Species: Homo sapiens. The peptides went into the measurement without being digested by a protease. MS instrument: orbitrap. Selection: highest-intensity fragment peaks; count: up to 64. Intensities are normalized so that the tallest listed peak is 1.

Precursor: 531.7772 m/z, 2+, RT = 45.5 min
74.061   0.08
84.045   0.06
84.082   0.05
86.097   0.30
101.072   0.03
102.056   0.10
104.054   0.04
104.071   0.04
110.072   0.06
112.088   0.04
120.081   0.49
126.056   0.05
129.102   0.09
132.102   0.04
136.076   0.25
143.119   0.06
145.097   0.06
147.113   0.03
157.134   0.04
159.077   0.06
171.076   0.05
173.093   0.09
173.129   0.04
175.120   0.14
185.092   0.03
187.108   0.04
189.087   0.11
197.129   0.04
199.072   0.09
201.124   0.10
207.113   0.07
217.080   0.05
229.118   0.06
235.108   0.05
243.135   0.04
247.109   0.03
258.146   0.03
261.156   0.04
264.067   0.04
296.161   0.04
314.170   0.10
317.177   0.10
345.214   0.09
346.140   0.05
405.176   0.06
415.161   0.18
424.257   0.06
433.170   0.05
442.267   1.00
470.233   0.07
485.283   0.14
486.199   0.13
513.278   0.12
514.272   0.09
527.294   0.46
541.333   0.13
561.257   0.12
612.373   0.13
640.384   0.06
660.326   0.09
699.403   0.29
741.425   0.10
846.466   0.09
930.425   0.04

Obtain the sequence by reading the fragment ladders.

Precursor record: m/z 531.7772 | charge 2+ | neutral mass 1061.540 Da.

We read the y series from the C-terminus, starting from water plus a proton (19.018):
y1 147.113: +128.095 = K
y3 345.214: +198.101 = a gap consistent with P + T
y4 442.267: +97.053 = P
y5 541.333: +99.066 = V
y6 612.373: +71.040 = A
y7 699.403: +87.030 = S
y8 846.466: +147.063 = F
Whole peptide (MH+) minus the last y ion: 216.08 = a gap consistent with C + L/I, or D + T, or E + S

The steps fix (216.08 Da)FSAVP(198.101 Da)K, where a mass stands for residues that they leave open.

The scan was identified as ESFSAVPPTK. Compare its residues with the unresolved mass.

The gap of 216.08 is ES, calculated 216.075.
The gap of 198.101 is PT, calculated 198.100.
Its calculated mass is 1061.539 Da, and the precursor gives 1061.540.

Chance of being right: 99%
Annotated peaks: {"y1": 147.113, "y3": 345.214, "y4": 442.267, "y5": 541.333, "y6": 612.373, "y7": 699.403, "y8": 846.466, "b2": 217.080, "y1-H2O": 129.102, "y4-H2O": 424.257, "b2-H2O": 199.072, "b3-H2O": 346.140, "b4-H2O": 433.170, "a1": 102.056, "a2": 189.087, "int(SA)": 159.077, "int(VP)": 197.129, "int(SF-CO)": 207.113, "int(SF)": 235.108, "int(SAV)": 258.146, "int(PPT)": 296.161, "immonium T": 74.061, "immonium E-H2O": 84.045, "immonium K-NH3": 84.082, "immonium F": 120.081}